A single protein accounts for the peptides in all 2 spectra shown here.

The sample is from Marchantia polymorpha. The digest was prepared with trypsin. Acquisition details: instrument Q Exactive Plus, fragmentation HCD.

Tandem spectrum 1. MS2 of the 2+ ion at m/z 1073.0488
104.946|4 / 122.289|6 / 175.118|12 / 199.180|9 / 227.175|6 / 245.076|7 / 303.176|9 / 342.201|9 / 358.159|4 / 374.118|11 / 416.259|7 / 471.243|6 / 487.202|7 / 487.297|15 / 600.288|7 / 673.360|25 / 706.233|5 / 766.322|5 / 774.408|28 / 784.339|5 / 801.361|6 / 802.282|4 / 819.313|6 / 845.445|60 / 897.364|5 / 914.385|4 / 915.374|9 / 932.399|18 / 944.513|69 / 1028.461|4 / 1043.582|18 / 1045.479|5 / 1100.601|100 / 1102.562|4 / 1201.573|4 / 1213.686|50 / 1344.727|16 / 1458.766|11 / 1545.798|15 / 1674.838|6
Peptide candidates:
- LLDEESNMLGVVATGEALQR, probability 0.99
Fragment ions: y1 = 175.12; a2 = 199.18; b2 = 227.18; int. DE = 245.08; y2 = 303.18; b3 = 342.20; int. LDE = 358.16; int. DEE = 374.12; y3 = 416.26; b4 = 471.24; int. LDEE = 487.20; y4 = 487.30; b5 = 600.29; y6 = 673.36; y7 = 774.41; b7-NH3 = 784.34; b7 = 801.36; y8 = 845.45; b8-H2O = 914.39; b8-NH3 = 915.37; b8 = 932.40; y9 = 944.51; b9-NH3 = 1028.46; y10 = 1043.58; b9 = 1045.48; y11 = 1100.60; b11 = 1201.57; y12 = 1213.69; y13 = 1344.73; y14 = 1458.77; y15 = 1545.80; y16 = 1674.84

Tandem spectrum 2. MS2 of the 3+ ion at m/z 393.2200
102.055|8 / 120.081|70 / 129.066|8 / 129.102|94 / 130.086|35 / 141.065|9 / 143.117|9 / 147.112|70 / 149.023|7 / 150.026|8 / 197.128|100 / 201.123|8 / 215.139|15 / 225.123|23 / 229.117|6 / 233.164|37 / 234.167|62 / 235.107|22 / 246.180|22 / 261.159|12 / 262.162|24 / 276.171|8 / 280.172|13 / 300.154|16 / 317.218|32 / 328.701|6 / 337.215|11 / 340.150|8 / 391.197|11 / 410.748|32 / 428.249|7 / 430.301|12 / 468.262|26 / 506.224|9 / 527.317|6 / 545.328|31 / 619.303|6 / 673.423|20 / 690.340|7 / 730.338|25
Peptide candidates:
- ELDFKDLAVK, probability 0.99
Fragment ions: a1 = 102.06; immonium F = 120.08; y1-H2O = 129.10; y1-NH3 = 130.09; y1 = 147.11; int. LD-CO = 201.12; a2 = 215.14; b2-H2O = 225.12; int. LD = 229.12; y2 = 246.18; int. FK = 276.17; int. DLA = 300.15; y3 = 317.22; y6-NH3^2+ = 328.70; y6^2+ = 337.22; b3-H2O = 340.15; int. DFK = 391.20; y7^2+ = 410.75; int. KDLA = 428.25; y4 = 430.30; y8^2+ = 468.26; int. DFKD = 506.22; y5-H2O = 527.32; y5 = 545.33; y6 = 673.42; b6-H2O = 730.34

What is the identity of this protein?
Translation initiation factor IF-3 (AXG93_3857s1270, A0A176W3B0).

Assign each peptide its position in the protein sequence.
LLDEESNMLGVVATGEALQR (124-143), ELDFKDLAVK (234-243).

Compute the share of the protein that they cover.
Coverage 9% (30/318 residues).